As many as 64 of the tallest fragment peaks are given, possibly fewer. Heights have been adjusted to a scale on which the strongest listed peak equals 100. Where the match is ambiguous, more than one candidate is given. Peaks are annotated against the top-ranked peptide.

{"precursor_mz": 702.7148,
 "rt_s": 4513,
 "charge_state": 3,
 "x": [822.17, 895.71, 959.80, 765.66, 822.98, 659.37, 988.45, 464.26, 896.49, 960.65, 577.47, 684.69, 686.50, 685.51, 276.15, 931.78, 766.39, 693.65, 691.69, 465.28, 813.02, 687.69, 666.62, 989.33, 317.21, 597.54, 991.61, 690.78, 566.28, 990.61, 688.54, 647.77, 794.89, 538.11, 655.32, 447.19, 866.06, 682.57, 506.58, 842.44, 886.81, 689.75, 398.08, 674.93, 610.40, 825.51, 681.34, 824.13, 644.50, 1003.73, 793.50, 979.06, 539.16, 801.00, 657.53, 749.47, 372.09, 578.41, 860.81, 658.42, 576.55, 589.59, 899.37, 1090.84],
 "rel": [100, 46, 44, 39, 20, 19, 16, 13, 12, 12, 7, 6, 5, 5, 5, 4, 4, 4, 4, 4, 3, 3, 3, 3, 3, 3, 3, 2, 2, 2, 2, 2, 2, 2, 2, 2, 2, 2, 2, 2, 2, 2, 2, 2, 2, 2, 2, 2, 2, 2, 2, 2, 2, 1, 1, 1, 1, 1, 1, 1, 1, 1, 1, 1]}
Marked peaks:
- 317.21: y3 +QGL
- 464.26: y4 +F
- 577.47: y5 +I
- 765.66: b14++
- 822.17: b15++ +I
- 895.71: b16++ +F
- 959.80: b17++ +Q
- 988.45: b18++ +G
- 659.37: b18+++
- 447.19: y4-NH3
- 813.02: b15-H2O++
- 465.28: y4 iso1
- 578.41: y5 iso1
Ranking:
1. KAVVTLTEDSKDIEIFQGL | 0.99
Mods: none; Formula: C94H156N22O32; Precursor mass error: -1.4 ppm; Explained intensity: 66%; Bond coverage: 5 of 18; Neutral mass: 2105.123 Da; Stretches of unproven order: K1-E14

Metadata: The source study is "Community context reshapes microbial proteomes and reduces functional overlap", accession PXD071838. Proteolysis was carried out with trypsin. Peptide fragmentation: CID. Expect fragment mass errors of up to 0.5 m/z.